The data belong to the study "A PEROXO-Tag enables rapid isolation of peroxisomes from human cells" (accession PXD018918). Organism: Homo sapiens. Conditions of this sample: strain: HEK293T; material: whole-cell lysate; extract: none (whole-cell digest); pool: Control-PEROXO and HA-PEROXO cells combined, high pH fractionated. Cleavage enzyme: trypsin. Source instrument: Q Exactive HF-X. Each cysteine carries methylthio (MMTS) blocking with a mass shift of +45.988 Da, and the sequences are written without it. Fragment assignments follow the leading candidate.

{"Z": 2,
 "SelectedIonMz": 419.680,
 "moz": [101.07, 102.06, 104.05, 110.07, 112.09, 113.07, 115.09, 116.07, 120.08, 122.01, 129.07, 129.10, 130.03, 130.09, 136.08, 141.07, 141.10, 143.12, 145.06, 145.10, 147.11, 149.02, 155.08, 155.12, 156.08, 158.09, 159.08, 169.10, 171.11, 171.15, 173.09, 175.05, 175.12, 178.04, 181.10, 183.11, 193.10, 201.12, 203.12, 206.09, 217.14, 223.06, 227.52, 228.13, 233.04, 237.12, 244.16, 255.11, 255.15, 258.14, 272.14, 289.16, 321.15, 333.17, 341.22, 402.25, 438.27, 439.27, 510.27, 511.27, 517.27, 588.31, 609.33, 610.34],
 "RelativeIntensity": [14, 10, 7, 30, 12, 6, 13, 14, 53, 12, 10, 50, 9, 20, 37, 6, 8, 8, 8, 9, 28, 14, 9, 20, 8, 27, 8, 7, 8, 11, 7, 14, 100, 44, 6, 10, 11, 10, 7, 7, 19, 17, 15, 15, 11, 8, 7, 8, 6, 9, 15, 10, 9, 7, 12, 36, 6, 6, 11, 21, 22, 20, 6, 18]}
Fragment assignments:
imm(R-NH3)	112.09
a1	122.01
y1-NH3	158.09
y1	175.12
a2	223.06
b2-H2O	233.04
y2-NH3	272.14
y2	289.16
y3	402.25
y4	517.27
y5	588.31
Rank 1: CTADLNR, 99%
Modified residues: only the fixed ones | Elemental formula: C31H55N11O12S2 | Calculated mass: 837.3473 Da | Intensity explained: 28% | Cleavages seen: 5 of 6 | Taxon: Homo sapiens | Cleavage: one end was not made by the enzyme